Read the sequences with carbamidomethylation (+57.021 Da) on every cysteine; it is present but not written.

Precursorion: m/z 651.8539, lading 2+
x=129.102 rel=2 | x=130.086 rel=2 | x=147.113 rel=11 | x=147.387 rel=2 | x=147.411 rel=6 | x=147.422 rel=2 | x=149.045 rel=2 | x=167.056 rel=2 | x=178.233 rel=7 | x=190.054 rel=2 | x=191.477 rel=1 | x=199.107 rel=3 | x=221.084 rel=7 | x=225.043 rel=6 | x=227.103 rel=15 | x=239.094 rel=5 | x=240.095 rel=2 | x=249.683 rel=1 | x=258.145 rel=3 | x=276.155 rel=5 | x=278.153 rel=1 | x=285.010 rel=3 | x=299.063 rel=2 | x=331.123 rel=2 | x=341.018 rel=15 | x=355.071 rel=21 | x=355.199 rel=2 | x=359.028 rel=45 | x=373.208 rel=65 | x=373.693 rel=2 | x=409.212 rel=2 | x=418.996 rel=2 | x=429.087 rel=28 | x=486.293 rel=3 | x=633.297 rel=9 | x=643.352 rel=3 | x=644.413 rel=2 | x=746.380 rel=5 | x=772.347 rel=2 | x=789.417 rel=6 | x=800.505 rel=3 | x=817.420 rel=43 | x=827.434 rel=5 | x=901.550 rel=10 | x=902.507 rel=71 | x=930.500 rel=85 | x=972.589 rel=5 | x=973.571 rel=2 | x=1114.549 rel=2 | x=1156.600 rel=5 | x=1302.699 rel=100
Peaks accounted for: y1 +K 147.113; y2 +E 276.155; y3 +P 373.208; y4 +I 486.293; b6 633.297; b7 +L 746.380; b7²⁺ 373.693; b8 +A 817.420; b8²⁺ 409.212; b9 +I 930.500; b11 +PE 1156.600; y1-H2O 129.102; y1-NH3 130.086; y2-H2O 258.145; y3-H2O 355.199; a8 789.417; a9 902.507; precursor 1302.699
Candidate: RSTSSNLAIPEK (almost certain)
Bonds covered: 6 of 11
Order not shown by the fragments: R1-N6

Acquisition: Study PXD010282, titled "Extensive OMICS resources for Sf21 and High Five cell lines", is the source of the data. The study covers Spodoptera frugiperda and Trichoplusia ni. The sample: strain: High Five; material: cells; extract: tryptic peptides, high pH reversed-phase prefractionated; method: MaxQuant Andromeda peak list, HCD FTMS. Protein cleavage by trypsin. Fragment peaks have been charge-reduced to 1+ wherever their charge could be determined.